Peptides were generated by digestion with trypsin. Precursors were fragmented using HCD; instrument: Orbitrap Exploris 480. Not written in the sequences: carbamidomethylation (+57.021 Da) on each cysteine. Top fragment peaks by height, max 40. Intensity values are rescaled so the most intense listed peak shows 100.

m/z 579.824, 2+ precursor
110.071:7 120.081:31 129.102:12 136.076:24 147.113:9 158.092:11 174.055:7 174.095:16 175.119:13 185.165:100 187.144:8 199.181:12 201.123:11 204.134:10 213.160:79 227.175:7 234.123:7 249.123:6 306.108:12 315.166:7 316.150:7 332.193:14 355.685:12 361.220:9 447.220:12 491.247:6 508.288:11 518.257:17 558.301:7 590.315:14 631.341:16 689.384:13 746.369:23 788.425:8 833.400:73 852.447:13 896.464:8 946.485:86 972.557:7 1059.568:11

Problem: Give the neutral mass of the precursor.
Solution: It is 1157.633 Da, since (m/z − 1.00728) × 2 gives that value.

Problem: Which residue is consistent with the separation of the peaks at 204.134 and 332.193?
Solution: Delta = 128.059; match: glutamine (Q) (residue mass 128.059).

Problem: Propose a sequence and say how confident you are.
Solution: VLLSDLADQGK - high

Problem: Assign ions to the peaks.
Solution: 185.165: a2; 946.485: y9; 213.160: b2; 833.400: y8; 746.369: y7; 518.257: y5; 631.341: y6; 332.193: y3; 447.220: y4; 199.181: internal-LL-CO; 129.102: y1-H2O; 201.123: internal-LS; 1059.568: y10; 204.134: y2; 147.113: y1; 315.166: y3-NH3; 316.150: internal-LSD; 227.175: internal-LL